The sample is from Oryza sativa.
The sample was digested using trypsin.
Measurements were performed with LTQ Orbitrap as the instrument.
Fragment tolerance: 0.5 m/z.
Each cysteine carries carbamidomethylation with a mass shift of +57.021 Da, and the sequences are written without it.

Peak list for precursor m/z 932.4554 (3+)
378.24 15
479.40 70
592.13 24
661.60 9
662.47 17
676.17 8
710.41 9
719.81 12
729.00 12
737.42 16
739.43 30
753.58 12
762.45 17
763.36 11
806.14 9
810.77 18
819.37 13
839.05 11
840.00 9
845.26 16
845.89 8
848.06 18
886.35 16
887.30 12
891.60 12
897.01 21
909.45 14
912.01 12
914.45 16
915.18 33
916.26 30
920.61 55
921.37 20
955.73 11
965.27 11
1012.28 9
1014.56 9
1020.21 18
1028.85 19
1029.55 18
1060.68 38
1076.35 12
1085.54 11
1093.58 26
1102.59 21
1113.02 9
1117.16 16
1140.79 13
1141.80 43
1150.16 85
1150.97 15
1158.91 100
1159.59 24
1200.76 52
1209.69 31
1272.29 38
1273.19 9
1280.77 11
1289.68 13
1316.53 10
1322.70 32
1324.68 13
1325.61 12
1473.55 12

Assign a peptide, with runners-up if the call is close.
HTGPGLLSMANSGVNSNGSQFFITCAK (near certain, 99%)

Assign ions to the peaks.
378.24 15 y3
479.40 70 y4
592.13 24 unassigned
661.60 9 unassigned
662.47 17 unassigned
676.17 8 unassigned
710.41 9 unassigned
719.81 12 unassigned
729.00 12 unassigned
737.42 16 y13++
739.43 30 y6
753.58 12 b16-H2O++
762.45 17 b16++
763.36 11 unassigned
806.14 9 unassigned
810.77 18 unassigned
819.37 13 b17++
839.05 11 b18-H2O++
840.00 9 unassigned
845.26 16 unassigned
845.89 8 unassigned
848.06 18 b18++
886.35 16 y7
887.30 12 unassigned
891.60 12 b19++
897.01 21 unassigned
909.45 14 unassigned
912.01 12 unassigned
914.45 16 unassigned
915.18 33 unassigned
916.26 30 unassigned
920.61 55 unassigned
921.37 20 unassigned
955.73 11 b20++
965.27 11 unassigned
1012.28 9 unassigned
1014.56 9 y8
1020.21 18 b21-H2O++
1028.85 19 unassigned
1029.55 18 unassigned
1060.68 38 y20++
1076.35 12 unassigned
1085.54 11 unassigned
1093.58 26 b22-H2O++
1102.59 21 b22++
1113.02 9 unassigned
1117.16 16 y21++
1140.79 13 unassigned
1141.80 43 unassigned
1150.16 85 b23-H2O++
1150.97 15 unassigned
1158.91 100 b23++ or y10
1159.59 24 unassigned
1200.76 52 b24-H2O++
1209.69 31 b24++
1272.29 38 unassigned
1273.19 9 unassigned
1280.77 11 b25-H2O++
1289.68 13 b25++
1316.53 10 unassigned
1322.70 32 b14
1324.68 13 unassigned
1325.61 12 unassigned
1473.55 12 y13

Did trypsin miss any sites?
None.

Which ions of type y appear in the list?
y3, y4, y6, y7, y8, y13, y20 and y21.